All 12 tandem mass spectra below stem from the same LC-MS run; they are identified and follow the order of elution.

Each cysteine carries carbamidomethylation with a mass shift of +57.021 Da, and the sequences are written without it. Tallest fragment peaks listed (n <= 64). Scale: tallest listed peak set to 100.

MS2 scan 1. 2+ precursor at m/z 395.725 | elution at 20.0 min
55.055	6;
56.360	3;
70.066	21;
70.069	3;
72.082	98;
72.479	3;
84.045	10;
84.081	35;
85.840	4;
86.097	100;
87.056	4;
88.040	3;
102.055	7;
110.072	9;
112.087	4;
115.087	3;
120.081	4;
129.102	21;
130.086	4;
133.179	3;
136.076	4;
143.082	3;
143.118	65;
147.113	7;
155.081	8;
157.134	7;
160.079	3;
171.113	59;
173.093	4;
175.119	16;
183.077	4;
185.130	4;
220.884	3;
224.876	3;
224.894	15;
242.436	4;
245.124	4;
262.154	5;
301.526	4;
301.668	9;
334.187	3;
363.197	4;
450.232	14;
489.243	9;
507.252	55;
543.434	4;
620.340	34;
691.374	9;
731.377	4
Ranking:
  VALGSTSR [secure, 99%]
Marked peaks: Imm-V 72.082, Imm-L/I 86.097, Imm-R-NH3 112.087, a2 143.118, int(AL-CO) 157.134, b2 171.113, y1 175.119, int(AL) 185.130, y2-NH3 245.124, y2 262.154, y6-H2O^2 301.668, y3 363.197, y4 450.232, y5-H2O 489.243, y5 507.252, y6 620.340, y7 691.374

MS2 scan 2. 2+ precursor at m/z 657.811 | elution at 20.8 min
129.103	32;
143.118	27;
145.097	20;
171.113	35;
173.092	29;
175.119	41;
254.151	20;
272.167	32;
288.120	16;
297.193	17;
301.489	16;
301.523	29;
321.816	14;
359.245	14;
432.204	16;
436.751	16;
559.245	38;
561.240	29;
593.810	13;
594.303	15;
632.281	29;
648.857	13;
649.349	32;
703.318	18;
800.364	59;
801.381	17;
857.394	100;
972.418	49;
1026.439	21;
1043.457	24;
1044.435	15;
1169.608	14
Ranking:
  VATADGPAAECPR [secure, 99%]
Marked peaks: a2 143.118, int(AT-CO) 145.097, b2 171.113, int(AT) 173.092, y1 175.119, b3-H2O 254.151, y2 272.167, int(TAD) 288.120, y3 432.204, y4 561.240, y5 632.281, y6 703.318, y7 800.364, y8 857.394, y9 972.418, y10-NH3 1026.439, b11 1043.457

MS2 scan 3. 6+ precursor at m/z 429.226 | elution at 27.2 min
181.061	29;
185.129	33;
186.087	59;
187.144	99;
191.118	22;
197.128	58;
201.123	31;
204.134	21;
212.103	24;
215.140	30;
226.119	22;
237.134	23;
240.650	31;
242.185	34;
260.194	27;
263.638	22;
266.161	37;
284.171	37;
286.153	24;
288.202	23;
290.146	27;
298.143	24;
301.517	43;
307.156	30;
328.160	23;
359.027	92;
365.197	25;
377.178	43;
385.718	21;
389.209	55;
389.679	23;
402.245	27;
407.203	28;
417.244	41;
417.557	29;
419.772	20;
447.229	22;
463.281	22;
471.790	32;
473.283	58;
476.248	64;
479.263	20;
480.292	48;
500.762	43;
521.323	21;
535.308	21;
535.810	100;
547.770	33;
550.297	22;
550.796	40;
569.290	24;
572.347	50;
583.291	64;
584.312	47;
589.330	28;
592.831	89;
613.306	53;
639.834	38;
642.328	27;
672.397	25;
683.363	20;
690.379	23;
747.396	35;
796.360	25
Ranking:
  KITAYHEGGHALVAAASPNSDPVHK [probable, 90%]
Marked peaks: y4^2 240.650, b2 242.185, y2-H2O 266.161, y2 284.171, y8^2 447.229, y4 480.292, b10^2 547.770, b11^2 583.291, b12^2 639.834

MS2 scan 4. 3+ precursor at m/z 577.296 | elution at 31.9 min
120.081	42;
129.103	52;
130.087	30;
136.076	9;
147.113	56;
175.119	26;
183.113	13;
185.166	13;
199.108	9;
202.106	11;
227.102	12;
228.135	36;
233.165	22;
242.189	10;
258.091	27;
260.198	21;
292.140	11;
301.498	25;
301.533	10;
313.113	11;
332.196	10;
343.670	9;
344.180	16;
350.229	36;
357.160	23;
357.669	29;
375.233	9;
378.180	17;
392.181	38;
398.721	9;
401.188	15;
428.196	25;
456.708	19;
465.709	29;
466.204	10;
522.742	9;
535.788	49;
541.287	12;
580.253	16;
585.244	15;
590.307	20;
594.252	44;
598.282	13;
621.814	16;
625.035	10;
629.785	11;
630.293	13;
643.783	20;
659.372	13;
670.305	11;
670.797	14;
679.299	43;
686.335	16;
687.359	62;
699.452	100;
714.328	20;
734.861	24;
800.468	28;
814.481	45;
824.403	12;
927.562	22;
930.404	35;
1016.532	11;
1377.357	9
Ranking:
  RAAYDHSEPCVAIIK [secure, 99%]
Marked peaks: y1-H2O 129.103, y1-NH3 130.087, Imm-Y 136.076, y1 147.113, y2-H2O 242.189, y2 260.198, int(PCV) 357.160, b6^2 357.669, b7-H2O^2 392.181, b7^2 401.188, int(PCVA) 428.196, b8-H2O^2 456.708, b8^2 465.709, b10-H2O^2 585.244, b10^2 594.252, b11^2 643.783, b12-H2O^2 670.305, b12-NH3^2 670.797, b12^2 679.299, a6 686.335, b6 714.328, y7 800.468, b8 930.404, y9 1016.532
Likely interfering peptide: AGVIDPVKVTR (2+, m/z 577.85): y1 175.119, b3 228.135, y3 375.233, y6 699.452, y7 814.481, y8 927.562

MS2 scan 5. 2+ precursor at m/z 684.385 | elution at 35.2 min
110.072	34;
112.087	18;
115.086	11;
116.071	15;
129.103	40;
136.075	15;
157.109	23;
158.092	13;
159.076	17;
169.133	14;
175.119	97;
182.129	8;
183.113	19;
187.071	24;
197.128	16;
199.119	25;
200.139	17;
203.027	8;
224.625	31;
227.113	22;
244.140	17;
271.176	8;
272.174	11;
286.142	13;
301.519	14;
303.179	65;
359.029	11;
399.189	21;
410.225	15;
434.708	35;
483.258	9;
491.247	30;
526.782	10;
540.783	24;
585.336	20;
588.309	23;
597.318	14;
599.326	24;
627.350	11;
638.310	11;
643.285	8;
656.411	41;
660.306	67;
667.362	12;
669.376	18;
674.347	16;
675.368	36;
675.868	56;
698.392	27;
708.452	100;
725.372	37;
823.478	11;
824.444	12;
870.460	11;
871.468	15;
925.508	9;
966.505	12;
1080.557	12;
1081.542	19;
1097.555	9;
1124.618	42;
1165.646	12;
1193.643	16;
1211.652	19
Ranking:
  RSPGFDHALVLR [secure, 99%]
Marked peaks: Imm-H 110.072, Imm-R-NH3 112.087, y1-H2O 157.109, y1-NH3 158.092, y1 175.119, b2-NH3 227.113, b2 244.140, y2-NH3 271.176, b7^2 399.189, b8^2 434.708, b9^2 491.247, b10^2 540.783, b11^2 597.318, b6-NH3 643.285, b6 660.306, parent-H2O^2 675.368, parent-NH3^2 675.868, y6 708.452, y7 823.478, b10 1080.557, y10 1124.618, a11 1165.646, b11 1193.643, y11 1211.652

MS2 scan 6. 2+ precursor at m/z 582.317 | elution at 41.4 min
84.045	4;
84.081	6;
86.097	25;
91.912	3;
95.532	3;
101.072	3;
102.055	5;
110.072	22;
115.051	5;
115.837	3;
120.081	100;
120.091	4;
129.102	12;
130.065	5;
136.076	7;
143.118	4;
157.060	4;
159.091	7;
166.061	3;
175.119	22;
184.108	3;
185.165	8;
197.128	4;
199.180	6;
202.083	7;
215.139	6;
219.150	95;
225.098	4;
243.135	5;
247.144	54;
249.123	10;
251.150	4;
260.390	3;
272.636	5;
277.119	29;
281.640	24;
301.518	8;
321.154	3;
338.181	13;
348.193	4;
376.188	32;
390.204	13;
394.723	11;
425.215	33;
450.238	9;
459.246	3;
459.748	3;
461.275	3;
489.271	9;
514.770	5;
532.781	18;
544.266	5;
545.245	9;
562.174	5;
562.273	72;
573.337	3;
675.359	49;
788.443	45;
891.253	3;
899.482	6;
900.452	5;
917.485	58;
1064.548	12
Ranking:
  VFELIHSYR [secure, 99%]
Marked peaks: Imm-E-H2O 84.045, Imm-L/I 86.097, Imm-E 102.055, Imm-H 110.072, Imm-F 120.081, Imm-Y 136.076, y1 175.119, int(EL-CO) 215.139, a2 219.150, int(HS) 225.098, int(EL) 243.135, b2 247.144, int(FE-CO) 249.123, int(IH) 251.150, y4-H2O^2 272.636, int(FE) 277.119, y4^2 281.640, y2-NH3 321.154, y2 338.181, a3 348.193, b3 376.188, int(FEL) 390.204, y6^2 394.723, y3 425.215, y7-H2O^2 450.238, y7^2 459.246, y7^2 M+1 459.748, a4 461.275, b4 489.271, y8^2 532.781, y4-H2O 544.266, y4-NH3 545.245, y4 562.273, y5 675.359, y6 788.443, y7-H2O 899.482, y7-NH3 900.452, y7 917.485, y8 1064.548

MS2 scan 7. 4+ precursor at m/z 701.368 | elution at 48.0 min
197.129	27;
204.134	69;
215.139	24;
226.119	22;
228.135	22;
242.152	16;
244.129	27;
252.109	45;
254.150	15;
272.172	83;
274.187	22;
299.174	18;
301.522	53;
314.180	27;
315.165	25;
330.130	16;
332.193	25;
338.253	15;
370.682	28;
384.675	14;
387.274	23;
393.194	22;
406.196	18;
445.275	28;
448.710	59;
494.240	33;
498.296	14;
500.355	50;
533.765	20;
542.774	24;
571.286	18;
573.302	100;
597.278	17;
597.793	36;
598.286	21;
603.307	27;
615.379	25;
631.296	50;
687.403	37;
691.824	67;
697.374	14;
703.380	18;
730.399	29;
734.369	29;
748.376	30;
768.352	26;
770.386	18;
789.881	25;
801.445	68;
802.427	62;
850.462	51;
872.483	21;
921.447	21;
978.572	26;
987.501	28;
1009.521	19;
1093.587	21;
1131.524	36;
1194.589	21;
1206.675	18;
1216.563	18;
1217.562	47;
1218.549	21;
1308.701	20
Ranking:
  HNLEHHQLGQMGLTLDKYLEIQGK [secure, 99%]
Marked peaks: y2 204.134, b2 252.109, int(QLG) 299.174, y3-H2O 314.180, y3-NH3 315.165, y3 332.193, b6^2 384.675, int(YLE) 406.196, y4 445.275, b7^2 448.710, b4 494.240, b9^2 533.765, b10^2 597.793, b5 631.296, y6 687.403, b12^2 691.824, y13-H2O^2 730.399, b13^2 748.376, b6 768.352, b14-H2O^2 789.881, y7 850.462, y8 978.572, y18-NH3^2 1009.521, y9 1093.587, b10 1194.589, y10 1206.675

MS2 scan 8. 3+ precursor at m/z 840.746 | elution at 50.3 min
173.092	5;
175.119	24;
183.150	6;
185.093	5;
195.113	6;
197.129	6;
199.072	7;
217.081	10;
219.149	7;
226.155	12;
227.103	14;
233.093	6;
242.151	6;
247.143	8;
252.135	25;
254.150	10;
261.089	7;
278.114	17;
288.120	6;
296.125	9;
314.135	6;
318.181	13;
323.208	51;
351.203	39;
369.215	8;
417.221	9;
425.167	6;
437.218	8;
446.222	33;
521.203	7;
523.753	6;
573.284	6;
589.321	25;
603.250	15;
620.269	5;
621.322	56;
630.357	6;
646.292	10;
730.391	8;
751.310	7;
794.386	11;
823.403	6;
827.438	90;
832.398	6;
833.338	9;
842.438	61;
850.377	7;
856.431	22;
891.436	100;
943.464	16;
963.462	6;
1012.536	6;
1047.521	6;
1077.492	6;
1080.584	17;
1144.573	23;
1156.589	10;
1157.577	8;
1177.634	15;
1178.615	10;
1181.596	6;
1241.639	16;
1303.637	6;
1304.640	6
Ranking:
  YNAGDVMVITAGSPPGVPGTTNM[Oxidation]VR [secure, 99%]
Marked peaks: y1 175.119, int(PPG) 252.135, int(PGV) 254.150, b2-NH3 261.089, b2 278.114, int(PPGV) 351.203, y8-H2O^2 437.218, y8^2 446.222, b5 521.203, y12-CH4SO^2 589.321, b6-NH3 603.250, b6 620.269, y12^2 621.322, y7-CH4SO 730.391, b7 751.310, y7 794.386, y8-CH4SO 827.438, b8 850.377, y8 891.436, b9 963.462, y10 1047.521, y11-CH4SO 1080.584, y11 1144.573, y12-CH4SO 1177.634, y12 1241.639

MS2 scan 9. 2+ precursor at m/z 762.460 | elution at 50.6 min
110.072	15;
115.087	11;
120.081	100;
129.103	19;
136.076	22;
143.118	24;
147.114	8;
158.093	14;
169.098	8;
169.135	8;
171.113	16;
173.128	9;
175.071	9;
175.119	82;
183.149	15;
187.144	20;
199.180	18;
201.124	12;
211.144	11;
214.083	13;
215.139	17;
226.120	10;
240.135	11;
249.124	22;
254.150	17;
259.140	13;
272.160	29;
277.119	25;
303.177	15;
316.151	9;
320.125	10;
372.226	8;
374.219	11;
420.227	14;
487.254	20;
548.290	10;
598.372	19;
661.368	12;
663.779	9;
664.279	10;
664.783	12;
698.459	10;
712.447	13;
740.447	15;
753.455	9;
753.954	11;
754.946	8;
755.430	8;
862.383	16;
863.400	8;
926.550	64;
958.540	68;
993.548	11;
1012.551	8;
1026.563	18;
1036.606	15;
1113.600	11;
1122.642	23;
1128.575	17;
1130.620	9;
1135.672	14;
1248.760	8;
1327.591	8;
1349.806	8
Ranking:
  GITIGRPMPLVLTR [secure, 99%]
Marked peaks: a2 143.118, y1-NH3 158.093, b2 171.113, y1 175.119, b3-H2O 254.150, y2-NH3 259.140, b3 272.160, y3-NH3 372.226, b6 598.372, y6 698.459, parent-H2O^2 753.455, parent-NH3^2 753.954, y8 926.550, b10 1036.606, y10-NH3 1122.642, b11 1135.672, b12 1248.760, b13 1349.806

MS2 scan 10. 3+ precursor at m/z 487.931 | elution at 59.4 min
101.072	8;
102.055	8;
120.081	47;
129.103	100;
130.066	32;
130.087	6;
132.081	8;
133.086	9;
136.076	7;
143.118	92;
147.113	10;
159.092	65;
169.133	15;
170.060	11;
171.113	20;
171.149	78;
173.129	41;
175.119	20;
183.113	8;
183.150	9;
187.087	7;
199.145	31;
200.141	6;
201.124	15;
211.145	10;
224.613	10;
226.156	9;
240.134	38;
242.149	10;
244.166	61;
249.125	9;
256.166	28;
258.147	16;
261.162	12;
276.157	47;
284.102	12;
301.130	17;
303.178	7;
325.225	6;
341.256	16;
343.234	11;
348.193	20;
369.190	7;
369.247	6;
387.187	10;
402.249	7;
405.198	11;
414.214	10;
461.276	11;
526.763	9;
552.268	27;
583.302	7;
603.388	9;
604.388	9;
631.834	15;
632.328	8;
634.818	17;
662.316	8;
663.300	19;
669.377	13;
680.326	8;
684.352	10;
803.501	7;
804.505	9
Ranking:
  VVGIWNLQFEKE [secure, 99%]
Marked peaks: Imm-Q 101.072, Imm-E 102.055, Imm-F 120.081, Imm-W 159.092, a2 171.149, b2 199.145, b3 256.166, y2-H2O 258.147, y2 276.157, a4 341.256, b4 369.247, y3-H2O 387.187, y3 405.198, int(IWN) 414.214, y4 552.268, y10^2 632.328, y5-H2O 662.316, y5-NH3 663.300, b6 669.377, y5 680.326

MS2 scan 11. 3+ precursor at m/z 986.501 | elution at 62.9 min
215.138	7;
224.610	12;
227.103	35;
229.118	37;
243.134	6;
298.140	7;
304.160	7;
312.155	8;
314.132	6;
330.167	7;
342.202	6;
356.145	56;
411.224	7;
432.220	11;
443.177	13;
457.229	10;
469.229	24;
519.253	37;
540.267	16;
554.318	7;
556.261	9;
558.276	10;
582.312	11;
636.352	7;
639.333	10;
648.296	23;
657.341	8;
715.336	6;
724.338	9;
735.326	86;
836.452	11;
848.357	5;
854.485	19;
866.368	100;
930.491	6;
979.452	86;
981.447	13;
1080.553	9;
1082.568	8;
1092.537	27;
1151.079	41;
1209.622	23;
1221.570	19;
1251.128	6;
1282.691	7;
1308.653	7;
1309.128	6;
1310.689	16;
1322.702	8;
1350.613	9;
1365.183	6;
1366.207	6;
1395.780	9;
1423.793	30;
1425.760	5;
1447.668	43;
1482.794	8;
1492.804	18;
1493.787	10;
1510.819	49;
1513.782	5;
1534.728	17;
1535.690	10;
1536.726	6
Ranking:
  VELDTVPLRDATLSPEEILMSESQER [secure, 99%]
Marked peaks: int(TL) 215.138, int(PE) 227.103, b2 229.118, int(EL) 243.134, y2 304.160, int(LDT-H2O) 312.155, int(SPE) 314.132, int(LDT) 330.167, b3 342.202, int(PEE) 356.145, y3 432.220, int(SPEE) 443.177, b4 457.229, int(PEEI) 469.229, y4 519.253, b5-H2O 540.267, b5 558.276, int(PEEIL) 582.312, b6-H2O 639.333, y5 648.296, b6 657.341, y12-H2O^2 715.336, y12^2 724.338, y6 735.326, y7-H2O 848.357, y7 866.368, y8 979.452, y9 1092.537, y20^2 1151.079, y10 1221.570, y22^2 1251.128, a12 1282.691, y23^2 1308.653, b12 1310.689, y11 1350.613, y24^2 1365.183, a13 1395.780, b13 1423.793, y12 1447.668, b14-H2O 1492.804, b14-NH3 1493.787, b14 1510.819, y13 1534.728

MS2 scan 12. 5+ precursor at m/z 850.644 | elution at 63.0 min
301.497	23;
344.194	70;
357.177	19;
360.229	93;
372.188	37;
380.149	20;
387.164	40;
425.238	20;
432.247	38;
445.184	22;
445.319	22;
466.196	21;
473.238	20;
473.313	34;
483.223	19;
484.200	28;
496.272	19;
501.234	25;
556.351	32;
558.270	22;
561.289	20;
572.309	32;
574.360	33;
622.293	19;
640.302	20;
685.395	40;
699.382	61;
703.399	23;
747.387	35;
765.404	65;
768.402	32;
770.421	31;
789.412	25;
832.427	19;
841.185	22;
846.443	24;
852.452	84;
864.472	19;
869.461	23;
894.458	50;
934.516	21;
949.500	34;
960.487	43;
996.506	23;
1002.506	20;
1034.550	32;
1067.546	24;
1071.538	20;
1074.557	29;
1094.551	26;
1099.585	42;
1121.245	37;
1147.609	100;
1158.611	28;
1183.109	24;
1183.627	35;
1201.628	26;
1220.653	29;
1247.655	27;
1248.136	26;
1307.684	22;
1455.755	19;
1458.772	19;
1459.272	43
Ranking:
  GSNLEFQLGYSHPILVEAPEGISFKVESPTKFSVEGIDK [probable, 90%]
Marked peaks: a4 344.194, int(NLE) 357.177, b4 372.188, y4 432.247, int(GYSH) 445.184, a5 473.238, b5-H2O 483.223, b5-NH3 484.200, b5 501.234, y5 561.289, y7 747.387, y21^3 765.404, y14^2 768.402, b16-H2O^2 869.461, y8 894.458, y17^2 949.500, y19^2 1034.550, y21^2 1147.609, y32^3 1158.611, y22^2 1183.109, y11 1220.653, y12 1307.684, y27^2 1458.772, y27^2 M+1 1459.272

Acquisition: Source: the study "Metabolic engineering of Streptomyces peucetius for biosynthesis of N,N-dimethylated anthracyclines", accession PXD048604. The sample is from Streptomyces peucetius subsp. caesius. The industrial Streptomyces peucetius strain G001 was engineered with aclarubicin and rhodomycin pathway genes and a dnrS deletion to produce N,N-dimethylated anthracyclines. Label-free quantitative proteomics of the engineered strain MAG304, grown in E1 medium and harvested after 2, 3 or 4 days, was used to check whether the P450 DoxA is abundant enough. The peptides come from proteins digested with trypsin. Data were collected with HCD fragmentation on Q Exactive HF.